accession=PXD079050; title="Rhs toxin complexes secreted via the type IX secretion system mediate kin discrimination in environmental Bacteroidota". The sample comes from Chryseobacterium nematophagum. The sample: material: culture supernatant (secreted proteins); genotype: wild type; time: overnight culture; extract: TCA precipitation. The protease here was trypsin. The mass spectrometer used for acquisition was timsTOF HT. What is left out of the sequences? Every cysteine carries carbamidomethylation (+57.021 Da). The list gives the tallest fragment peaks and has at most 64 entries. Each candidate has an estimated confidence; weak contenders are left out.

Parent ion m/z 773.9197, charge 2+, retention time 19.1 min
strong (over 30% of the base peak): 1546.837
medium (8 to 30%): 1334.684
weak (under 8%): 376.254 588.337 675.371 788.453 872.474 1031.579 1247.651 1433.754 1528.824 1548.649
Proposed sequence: LVSSEDKISPDTKK
Posterior probability: 0.99
Theoretical neutral mass: 1545.8250 Da | Matched intensity: 96% | Cleavages seen: 8 of 13
Identified fragments: y3 (376.254), y5 (588.337), y6 (675.371), y7 (788.453), y9 (1031.579), y11 (1247.651), y12 (1334.684), y13 (1433.754), b8 (872.474), prec (1546.837)